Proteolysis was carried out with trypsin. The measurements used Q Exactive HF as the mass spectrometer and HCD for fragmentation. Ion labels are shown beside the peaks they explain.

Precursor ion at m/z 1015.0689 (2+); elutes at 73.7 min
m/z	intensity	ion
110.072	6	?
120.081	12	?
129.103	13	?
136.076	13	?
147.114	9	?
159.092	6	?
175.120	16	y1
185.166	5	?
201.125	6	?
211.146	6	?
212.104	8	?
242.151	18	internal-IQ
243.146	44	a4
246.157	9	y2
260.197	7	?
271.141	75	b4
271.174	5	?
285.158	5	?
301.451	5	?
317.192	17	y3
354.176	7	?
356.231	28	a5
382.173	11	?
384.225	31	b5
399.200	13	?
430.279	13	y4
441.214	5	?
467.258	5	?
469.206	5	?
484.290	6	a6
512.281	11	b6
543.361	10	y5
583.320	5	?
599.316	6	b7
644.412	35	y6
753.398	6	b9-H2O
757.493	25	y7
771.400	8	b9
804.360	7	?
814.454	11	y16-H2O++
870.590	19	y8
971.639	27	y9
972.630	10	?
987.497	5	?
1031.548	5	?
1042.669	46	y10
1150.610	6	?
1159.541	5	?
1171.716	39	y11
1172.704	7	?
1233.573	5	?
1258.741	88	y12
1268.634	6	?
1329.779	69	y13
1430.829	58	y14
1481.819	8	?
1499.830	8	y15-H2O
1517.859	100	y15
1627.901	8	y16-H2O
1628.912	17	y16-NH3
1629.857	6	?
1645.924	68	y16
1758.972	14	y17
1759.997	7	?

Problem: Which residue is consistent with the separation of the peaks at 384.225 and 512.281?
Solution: Gap 128.056: glutamine (Q), residue mass 128.059.

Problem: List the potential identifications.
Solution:
1. GGGVIQSTASEATLITLLAAR | 99%

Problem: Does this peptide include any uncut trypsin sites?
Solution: It has none.

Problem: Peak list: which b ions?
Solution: b4, b5, b6, b7 and b9.

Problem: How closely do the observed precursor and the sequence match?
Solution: Calc. m/z 1015.0680, error +0.9 ppm.

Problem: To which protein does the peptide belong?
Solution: Aromatic-L-amino-acid decarboxylase (ddc, Q7SZR0), residues 140 to 160.